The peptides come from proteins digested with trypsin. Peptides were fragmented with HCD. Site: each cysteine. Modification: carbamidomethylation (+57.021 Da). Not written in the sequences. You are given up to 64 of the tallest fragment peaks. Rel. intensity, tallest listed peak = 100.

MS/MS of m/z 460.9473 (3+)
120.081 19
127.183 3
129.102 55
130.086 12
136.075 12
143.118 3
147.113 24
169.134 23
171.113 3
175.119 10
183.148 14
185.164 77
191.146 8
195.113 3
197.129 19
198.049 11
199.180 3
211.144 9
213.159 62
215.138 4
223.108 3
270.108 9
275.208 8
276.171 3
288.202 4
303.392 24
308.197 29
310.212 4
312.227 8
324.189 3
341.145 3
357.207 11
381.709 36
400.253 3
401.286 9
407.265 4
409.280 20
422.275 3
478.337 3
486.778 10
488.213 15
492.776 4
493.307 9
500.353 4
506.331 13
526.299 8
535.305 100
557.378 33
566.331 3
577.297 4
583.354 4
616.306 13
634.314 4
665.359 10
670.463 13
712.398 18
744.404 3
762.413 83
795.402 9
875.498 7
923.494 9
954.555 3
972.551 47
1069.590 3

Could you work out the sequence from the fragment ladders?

The precursor has m/z 460.9473 and charge 3+, which gives a neutral mass of 1379.820 Da.

y-ion ladder, read starting at the C-terminus, from H2O plus a proton (19.018):
y1 147.113: +128.095 = K
y2 275.208: +128.095 = K
y3 422.275: +147.067 = F
y4 493.307: +71.032 = A
y6 665.359: +172.052 = tentatively D + G, order unknown
y7 762.413: +97.054 = P
y8 875.498: +113.085 = L/I
y9 972.551: +97.053 = P
y10 1069.590: +97.039 = P
From the last y ion up to MH+: 311.24 = an unassigned stretch

Here is the b series, read from the N-terminus and starting from a proton (1.007):
b2 213.159: +212.152 = tentatively L/I + V, order unknown
b3 312.227: +99.068 = V
b4 409.280: +97.053 = P
b5 506.331: +97.051 = P

Reading, N- to C-terminus: [212.152]VPPLP[172.052]AFKK (unresolved stretches are given as masses). Read L as L or I.

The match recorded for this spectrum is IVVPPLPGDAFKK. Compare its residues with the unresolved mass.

212.152: IV, 212.152 by calculation
172.052: GD, 172.048 by calculation
Calculated mass 1379.818 Da; observed 1379.820 Da.

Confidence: very high, 99%
Peak annotations: y1 147.11; y2 275.21; y3 422.28; y4 493.31; y6 665.36; y7 762.41; y7^2 381.71; y8 875.50; y9 972.55; y9^2 486.78; y10 1069.59; y10^2 535.31; y10^3 357.21; b2 213.16; b3 312.23; b4 409.28; b5 506.33; y1-18 129.10; y1-17 130.09; y7-18 744.40; y10-18^2 526.30; a2 185.16; a5 478.34; internal VP-28 169.13; internal PL-28 183.15; internal PP 195.11; internal VP 197.13; internal PL 211.14; internal PGD 270.11; internal FK 276.17; internal PPL 308.20; internal PGDA 341.15; internal VPPL 407.27; internal PGDAF 488.21; internal PPLPGD 577.30; internal PGDAFK 616.31; Imm-F 120.08